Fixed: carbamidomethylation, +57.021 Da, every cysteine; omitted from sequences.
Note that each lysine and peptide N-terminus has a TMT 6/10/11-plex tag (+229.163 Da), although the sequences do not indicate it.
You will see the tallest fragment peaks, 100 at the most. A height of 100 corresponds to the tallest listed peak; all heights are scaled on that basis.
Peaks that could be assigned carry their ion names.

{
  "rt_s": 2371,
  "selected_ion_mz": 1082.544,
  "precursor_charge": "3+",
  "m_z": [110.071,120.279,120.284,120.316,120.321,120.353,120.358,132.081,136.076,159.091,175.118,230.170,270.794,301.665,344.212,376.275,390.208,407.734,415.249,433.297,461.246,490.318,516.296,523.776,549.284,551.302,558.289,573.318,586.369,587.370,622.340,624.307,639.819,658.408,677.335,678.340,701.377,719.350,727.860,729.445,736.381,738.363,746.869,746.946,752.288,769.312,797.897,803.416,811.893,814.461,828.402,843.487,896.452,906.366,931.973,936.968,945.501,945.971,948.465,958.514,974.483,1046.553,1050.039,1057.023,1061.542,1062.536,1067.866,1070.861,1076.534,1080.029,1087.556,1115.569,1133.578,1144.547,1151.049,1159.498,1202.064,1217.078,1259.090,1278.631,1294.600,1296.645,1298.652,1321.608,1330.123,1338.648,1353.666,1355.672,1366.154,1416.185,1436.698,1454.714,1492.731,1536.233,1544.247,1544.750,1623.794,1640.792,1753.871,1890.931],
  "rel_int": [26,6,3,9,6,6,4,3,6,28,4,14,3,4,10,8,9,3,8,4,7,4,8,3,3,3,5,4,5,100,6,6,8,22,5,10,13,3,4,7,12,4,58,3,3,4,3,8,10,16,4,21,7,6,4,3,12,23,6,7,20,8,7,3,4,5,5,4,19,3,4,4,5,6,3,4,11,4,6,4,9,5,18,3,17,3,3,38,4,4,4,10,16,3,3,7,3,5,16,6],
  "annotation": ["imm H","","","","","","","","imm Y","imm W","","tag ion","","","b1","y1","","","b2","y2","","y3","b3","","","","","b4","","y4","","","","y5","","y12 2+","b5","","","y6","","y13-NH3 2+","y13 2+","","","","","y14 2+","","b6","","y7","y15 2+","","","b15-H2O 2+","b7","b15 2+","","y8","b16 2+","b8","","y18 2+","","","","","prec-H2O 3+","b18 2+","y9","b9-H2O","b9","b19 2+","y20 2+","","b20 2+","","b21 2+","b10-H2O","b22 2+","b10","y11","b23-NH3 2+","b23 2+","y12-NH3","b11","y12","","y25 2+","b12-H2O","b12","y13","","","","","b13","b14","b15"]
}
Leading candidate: NATGQIMTSYGTWIHGPNEDNAAPGGK (very strong, 99%)
Calculated monoisotopic mass: 3244.5977 Da; Explained intensity: 76%; Bond coverage: 25 of 26; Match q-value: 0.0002; Observed mass: 3244.610 Da; Residues the ladder does not order: P17-N18

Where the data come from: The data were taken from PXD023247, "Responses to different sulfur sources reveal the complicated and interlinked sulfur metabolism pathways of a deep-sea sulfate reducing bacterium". The sample was prepared from Oceanidesulfovibrio marinus. Recorded for this sample: run type: fraction series; strain: CS1; material: cells. Enzymatic digestion was performed using trypsin. Fragmentation by HCD; spectra measured on Q Exactive Plus.